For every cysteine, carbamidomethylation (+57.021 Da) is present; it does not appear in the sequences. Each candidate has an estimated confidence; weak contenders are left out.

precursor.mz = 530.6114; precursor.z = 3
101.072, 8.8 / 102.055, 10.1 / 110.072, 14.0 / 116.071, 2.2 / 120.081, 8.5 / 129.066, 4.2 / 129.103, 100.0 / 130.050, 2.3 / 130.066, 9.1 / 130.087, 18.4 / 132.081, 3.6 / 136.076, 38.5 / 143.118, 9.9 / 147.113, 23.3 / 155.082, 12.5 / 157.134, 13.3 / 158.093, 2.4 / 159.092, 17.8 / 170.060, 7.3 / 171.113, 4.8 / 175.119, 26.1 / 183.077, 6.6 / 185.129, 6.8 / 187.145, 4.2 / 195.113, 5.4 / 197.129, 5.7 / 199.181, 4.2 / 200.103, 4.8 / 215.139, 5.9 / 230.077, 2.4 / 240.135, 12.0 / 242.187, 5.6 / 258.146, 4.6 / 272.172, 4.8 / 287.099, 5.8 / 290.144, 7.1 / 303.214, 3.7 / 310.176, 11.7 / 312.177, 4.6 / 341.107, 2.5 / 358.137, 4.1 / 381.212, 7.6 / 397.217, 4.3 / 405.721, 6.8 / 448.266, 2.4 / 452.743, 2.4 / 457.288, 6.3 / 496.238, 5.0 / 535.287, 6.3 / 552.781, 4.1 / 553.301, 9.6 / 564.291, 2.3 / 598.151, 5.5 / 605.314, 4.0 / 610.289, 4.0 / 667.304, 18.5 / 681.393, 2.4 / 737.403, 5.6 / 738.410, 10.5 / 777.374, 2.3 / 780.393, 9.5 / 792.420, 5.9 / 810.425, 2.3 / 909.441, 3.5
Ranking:
* [Gln->pyro-Glu]-QALKEKELGNDAYK	0.99
Calculated mass: 1588.8097 Da; Mass error: +1.7 ppm; Protein's organism: Homo sapiens
Fragment assignments: 101.072: immonium Q, 102.055: immonium E, 129.103: y1-H2O, 130.087: y1-NH3, 136.076: immonium Y, 147.113: y1, 155.082: a2, 183.077: b2, 287.099: int GND, 310.176: y2, 358.137: int GNDA, 381.212: y3, 405.721: b7^2, 496.238: y4, 535.287: b5-H2O, 553.301: b5, 605.314: b11^2, 610.289: y5, 667.304: y6, 681.393: b6, 780.393: y7, 792.420: b7-H2O, 810.425: b7, 909.441: y8

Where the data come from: organism=Homo sapiens. Sample conditions: material: peripheral blood mononuclear cells; treatment: inflammatory stimulation; extract: cytoplasmic protein fraction; method: Q Exactive, shotgun LC-MS/MS. Proteolytic enzyme: trypsin. Fragmentation by HCD.